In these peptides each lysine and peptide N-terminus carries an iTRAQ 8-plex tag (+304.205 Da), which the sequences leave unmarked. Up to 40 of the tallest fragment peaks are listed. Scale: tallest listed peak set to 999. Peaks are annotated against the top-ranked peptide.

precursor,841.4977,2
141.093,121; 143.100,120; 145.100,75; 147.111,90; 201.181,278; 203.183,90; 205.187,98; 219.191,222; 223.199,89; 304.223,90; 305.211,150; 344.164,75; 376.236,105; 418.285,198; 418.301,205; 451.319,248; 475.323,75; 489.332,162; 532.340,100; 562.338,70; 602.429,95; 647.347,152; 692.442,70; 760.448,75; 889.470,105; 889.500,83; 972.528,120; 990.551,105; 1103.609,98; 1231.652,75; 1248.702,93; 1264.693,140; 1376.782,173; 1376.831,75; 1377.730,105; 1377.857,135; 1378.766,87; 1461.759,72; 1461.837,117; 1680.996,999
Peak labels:
mz,ion
451.319,y1 +K
692.442,y3 +IQ
1264.693,y9
418.301,b1 +L
475.323,b2 +G
532.340,b3 +G
647.347,b4 +D
760.448,b5 +L
889.500,b6 +E
990.551,b7 +T
1103.609,b8 +I
1231.652,b9 +Q
562.338,y2-NH3
972.528,b7-H2O
305.211,cleaved tag
Best candidate: LGGDLETIQK
Chance of being right: 99%
Mods: only the fixed ones; Calculated mass: 1680.9872 Da; Share of listed intensity explained: 31%; Bonds covered: 9 of 9; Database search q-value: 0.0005; From protein: Tyrosine--tRNA ligase (tyrS, A0A097QUX7); Protein positions: 83-92; Organism: Thermococcus eurythermalis; Observed mass: 1680.981 Da; Residues the ladder does not order: none

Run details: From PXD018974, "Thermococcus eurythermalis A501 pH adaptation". Source species: Thermococcus eurythermalis. The protease here was trypsin. Source instrument: TripleTOF 5600.